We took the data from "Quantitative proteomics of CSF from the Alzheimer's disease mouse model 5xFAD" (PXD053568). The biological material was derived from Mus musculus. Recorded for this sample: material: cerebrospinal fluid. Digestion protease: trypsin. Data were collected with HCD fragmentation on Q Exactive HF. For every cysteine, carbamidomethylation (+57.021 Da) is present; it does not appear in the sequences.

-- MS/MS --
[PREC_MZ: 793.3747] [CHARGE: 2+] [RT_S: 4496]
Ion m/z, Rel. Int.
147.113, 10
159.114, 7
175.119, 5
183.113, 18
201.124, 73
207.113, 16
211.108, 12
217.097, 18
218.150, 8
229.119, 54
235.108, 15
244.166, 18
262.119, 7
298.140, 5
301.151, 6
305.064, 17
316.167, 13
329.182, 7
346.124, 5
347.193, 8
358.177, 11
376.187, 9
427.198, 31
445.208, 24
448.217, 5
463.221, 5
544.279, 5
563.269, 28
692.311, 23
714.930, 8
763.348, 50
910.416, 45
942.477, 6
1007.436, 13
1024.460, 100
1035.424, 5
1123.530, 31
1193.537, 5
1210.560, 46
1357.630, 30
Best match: EVFSVNFAESEEAK, confident
Modifications: none
Precursor error: +2.6 ppm
Matched intensity: 83%
Cleavages seen: 11 of 13
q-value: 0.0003
Termini: one end was not made by the enzyme
Explained peaks: 1024.460 = y9, 201.124 = a2, 229.119 = b2, 763.348 = y7, 1210.560 = y11, 910.416 = y8, 1123.530 = y10, 1357.630 = y12, 563.269 = y5, 445.208 = b4-H2O, 692.311 = y6, 217.097 = int FS-H2O, 207.113 = int FS-CO, 235.108 = int FS, 1007.436 = y9-NH3, 211.108 = b2-H2O, 358.177 = b3-H2O, 147.113 = y1, 376.187 = b3, 347.193 = y3, 218.150 = y2, 262.119 = int NF, 329.182 = y3-H2O, 301.151 = int SVN, 448.217 = int FSVN, 346.124 = int ESE, 544.279 = b5-H2O, 1193.537 = y11-NH3, 463.221 = b4